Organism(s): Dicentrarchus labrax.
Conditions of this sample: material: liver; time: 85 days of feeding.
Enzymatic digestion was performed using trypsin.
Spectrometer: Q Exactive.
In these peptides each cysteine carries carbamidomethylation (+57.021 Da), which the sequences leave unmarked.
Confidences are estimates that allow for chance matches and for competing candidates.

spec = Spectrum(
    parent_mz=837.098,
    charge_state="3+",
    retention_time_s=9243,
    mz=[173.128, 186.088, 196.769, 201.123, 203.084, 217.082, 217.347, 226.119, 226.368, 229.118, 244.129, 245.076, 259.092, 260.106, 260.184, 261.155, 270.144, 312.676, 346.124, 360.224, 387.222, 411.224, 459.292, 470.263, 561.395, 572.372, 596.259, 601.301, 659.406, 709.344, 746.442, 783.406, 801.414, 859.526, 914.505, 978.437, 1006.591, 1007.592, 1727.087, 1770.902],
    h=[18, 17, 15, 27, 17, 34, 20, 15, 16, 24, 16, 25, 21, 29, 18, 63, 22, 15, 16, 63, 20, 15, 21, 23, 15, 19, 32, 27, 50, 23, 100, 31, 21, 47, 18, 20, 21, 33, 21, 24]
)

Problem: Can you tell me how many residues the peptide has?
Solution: 23 residues long.

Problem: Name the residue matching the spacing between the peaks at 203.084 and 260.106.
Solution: The separation is 57.022, consistent with glycine (G) at residue mass 57.021.

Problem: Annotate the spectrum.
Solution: int(LS-CO) 173.128, int(LS) 201.123, b2 203.084, int(ES) 217.082, int(LD) 229.118, y2-NH3 244.129, int(DE) 245.076, int(EE) 259.092, b3 260.106, y2 261.155, int(ESE) 346.124, y3 360.224, int(SSLV) 387.222, y4 459.292, y5 572.372, b6 601.301, y6 659.406, y7 746.442, b8-H2O 783.406, b8 801.414, y8 859.526, b9 914.505, y9 1006.591

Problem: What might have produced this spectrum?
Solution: MAGLLDLSIDESEEFLSSLVVNK (near certain)

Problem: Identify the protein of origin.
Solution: 26S proteasome non-ATPase regulatory subunit 12 (psmd12, A0A8C4HCX3), residues 378 to 400.

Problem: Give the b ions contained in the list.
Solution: b2, b3, b6, b8 and b9.